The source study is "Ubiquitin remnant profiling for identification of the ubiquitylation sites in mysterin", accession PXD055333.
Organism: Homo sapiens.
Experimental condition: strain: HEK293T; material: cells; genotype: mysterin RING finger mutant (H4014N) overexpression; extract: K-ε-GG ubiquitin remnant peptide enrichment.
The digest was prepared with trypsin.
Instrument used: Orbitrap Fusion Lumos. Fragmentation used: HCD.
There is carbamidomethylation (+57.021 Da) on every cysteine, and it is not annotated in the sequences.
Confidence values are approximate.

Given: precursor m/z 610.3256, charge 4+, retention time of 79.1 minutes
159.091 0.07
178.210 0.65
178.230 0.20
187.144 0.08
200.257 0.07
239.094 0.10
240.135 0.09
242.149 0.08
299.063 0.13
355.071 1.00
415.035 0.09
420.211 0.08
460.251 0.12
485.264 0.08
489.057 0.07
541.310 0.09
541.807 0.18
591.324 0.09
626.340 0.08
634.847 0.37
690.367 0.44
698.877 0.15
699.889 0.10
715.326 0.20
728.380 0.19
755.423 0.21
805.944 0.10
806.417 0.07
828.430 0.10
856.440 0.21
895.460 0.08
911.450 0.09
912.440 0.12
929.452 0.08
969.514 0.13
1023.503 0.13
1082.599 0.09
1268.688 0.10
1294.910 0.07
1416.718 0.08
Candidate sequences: {"EKDNIDITLQWLIQHSK[GG]SR": "very high, 99%"}
Elemental formula: C106H172N32O34
Monoisotopic mass: 2437.2714 Da
Precursor error: +0.8 ppm
Bond coverage: 10 of 18
Fragment ions: y4 at 591.324 | y5 at 728.380 | y6 at 856.440 | y7 at 969.514 | y7^2+ at 485.264 | y8 at 1082.599 | y8^2+ at 541.807 | y9 at 1268.688 | y9^2+ at 634.847 | y10^2+ at 698.877 | y11^2+ at 755.423 | y12^2+ at 805.944 | b6 at 715.326 | b8 at 929.452 | y6-17^2+ at 420.211 | y9-17^2+ at 626.340 | y10-17^2+ at 690.367 | b2-18 at 240.135 | b8-18 at 911.450 | b8-17 at 912.440 | internal LQ at 242.149 | internal LQWL at 541.310 | imm(W) at 159.091